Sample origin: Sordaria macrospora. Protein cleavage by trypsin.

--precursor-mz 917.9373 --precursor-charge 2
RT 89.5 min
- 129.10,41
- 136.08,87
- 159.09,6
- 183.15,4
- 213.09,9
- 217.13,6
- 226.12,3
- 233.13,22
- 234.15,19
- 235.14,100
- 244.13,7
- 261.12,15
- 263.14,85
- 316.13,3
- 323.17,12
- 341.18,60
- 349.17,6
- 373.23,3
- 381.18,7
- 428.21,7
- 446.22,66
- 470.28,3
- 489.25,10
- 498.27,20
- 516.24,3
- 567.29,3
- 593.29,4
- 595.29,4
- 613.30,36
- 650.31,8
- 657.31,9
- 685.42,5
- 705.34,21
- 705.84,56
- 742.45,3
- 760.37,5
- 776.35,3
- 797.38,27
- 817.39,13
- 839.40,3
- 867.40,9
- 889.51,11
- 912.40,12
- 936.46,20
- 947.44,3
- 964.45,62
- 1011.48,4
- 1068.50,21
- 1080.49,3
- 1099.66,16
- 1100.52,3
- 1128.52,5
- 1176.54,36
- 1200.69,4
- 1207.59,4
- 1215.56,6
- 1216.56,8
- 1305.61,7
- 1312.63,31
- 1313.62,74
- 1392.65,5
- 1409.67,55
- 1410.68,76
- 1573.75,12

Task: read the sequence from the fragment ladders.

With a charge of 2+, the precursor at m/z 917.9373 amounts to 1833.860 Da as a neutral molecule.

Series: y; read from: C-terminus; start: water plus a proton (19.018):
y2 234.15: +215.13 = a gap that could be K + S
y3 349.17: +115.02 = D
y4 446.22: +97.05 = P
y5 593.29: +147.07 = F
y6 650.31: +57.02 = G
y7 797.38: +147.07 = F
y8 912.40: +115.02 = D
y9 1011.48: +99.08 = V
y10 1068.50: +57.02 = G
y11 1215.56: +147.06 = F
y12 1312.63: +97.07 = P
y13 1409.67: +97.04 = P
Gap between the last y ion and the whole peptide (MH+): 425.20 = an open gap

The steps fix <gap 425.20>PPFGVDFGFPD<gap 215.13>, where a mass stands for residues that they leave open.

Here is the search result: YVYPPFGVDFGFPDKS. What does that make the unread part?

- YVY: calculated 425.195, observed 425.20
- KS: calculated 215.127, observed 215.13
The whole peptide comes to 1833.861 Da, against 1833.860 measured.

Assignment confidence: 99%
Labelled peaks:
  136.08 immonium Y
  213.09 internal PD
  233.13 internal YP-CO
  234.15 y2
  235.14 a2
  244.13 internal DK
  261.12 internal YP
  263.14 b2
  341.18 internal PDK
  349.17 y3
  428.21 y4-H2O
  446.22 y4
  498.27 internal PPFGV
  516.24 internal PFGVD
  593.29 y5
  613.30 internal PPFGVD
  650.31 y6
  705.34 y13^2+
  797.38 y7
  912.40 y8
  1011.48 y9
  1068.50 y10
  1215.56 y11
  1216.56 y11 isotope
  1312.63 y12
  1392.65 y13-NH3
  1409.67 y13
  1410.68 y13 isotope
Apparently also in the isolation window: WEFSMTTEDGKELTPIFGPGLTGLK (3+), giving b2 316.13, y7 685.42, y8 742.45, y9 889.51, y12 1200.69